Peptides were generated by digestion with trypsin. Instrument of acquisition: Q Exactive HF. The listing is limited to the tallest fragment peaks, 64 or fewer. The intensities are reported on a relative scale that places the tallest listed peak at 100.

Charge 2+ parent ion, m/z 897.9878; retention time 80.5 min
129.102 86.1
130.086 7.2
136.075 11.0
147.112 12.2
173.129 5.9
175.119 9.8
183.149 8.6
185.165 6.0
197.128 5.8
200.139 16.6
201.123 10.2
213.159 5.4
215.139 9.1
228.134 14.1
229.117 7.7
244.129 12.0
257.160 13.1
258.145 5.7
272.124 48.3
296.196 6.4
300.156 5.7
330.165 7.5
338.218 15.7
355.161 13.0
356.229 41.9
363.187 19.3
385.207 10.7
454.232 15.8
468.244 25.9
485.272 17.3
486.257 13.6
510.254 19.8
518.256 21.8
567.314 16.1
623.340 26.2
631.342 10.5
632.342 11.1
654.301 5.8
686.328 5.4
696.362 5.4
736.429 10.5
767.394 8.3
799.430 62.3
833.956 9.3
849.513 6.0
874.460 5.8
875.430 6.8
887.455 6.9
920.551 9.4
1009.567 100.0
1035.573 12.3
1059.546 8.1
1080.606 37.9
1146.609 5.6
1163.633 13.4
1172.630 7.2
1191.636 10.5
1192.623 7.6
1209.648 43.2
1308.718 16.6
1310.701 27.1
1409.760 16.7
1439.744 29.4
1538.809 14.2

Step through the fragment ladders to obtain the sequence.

Precursor record: m/z 897.9878 | charge 2+ | neutral mass 1793.961 Da.

Beginning at water plus a proton (19.018), read the y ions from the C-terminus:
y1 147.112: +128.094 = K
y3 363.187: +216.075 = a gap (could be D + T, or E + S, in either order)
y4 510.254: +147.067 = F
y5 623.340: +113.086 = L/I
y6 736.429: +113.089 = L/I
y7 849.513: +113.084 = L/I
y8 920.551: +71.038 = A
y9 1035.573: +115.022 = D
y10 1163.633: +128.060 = Q
y11 1310.701: +147.068 = F
y12 1439.744: +129.043 = E
y13 1538.809: +99.065 = V
Mass difference, last y ion to MH+: 256.16 = a gap (could be K + Q, in either order)

With a proton (1.007) as the starting point, the b ladder from the N-terminus reads:
b? 257.160: +256.153 = a gap (could be K + Q, in either order)
b? 356.229: +99.069 = V
b? 485.272: +129.043 = E
b? 632.342: +147.070 = F
b? 875.430: +243.088 = a gap (could be D + Q, or E + N, or G + W, in either order)
b? 1059.546: +184.116 = a gap (could be A + L/I, in either order)
b? 1172.630: +113.084 = L/I

That gives <256.153>VEFQDALLLF<216.075>K; these steps do not settle the rest. Mass does not tell L from I, so L stands for either.

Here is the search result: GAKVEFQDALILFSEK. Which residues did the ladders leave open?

256.153 = GAK (calculated 256.154)
216.075 = SE (calculated 216.075)
Calculated mass 1793.956 Da; observed 1793.961 Da.

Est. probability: 0.99
Labelled peaks:
m/z 147.11: y_1
m/z 363.19: y_3
m/z 510.25: y_4
m/z 623.34: y_5
m/z 736.43: y_6
m/z 849.51: y_7
m/z 920.55: y_8
m/z 1035.57: y_9
m/z 1163.63: y_10
m/z 1310.70: y_11
m/z 1439.74: y_12
m/z 1538.81: y_13
m/z 833.96: y_14^2
m/z 257.16: b_3
m/z 356.23: b_4
m/z 485.27: b_5
m/z 632.34: b_6
m/z 875.43: b_8
m/z 1059.55: b_10
m/z 1172.63: b_11
m/z 129.10: y_1-H2O
m/z 130.09: y_1-NH3
m/z 258.15: y_2-H2O
m/z 1146.61: y_10-NH3
m/z 338.22: b_4-H2O
m/z 468.24: b_5-NH3
m/z 300.16: int DAL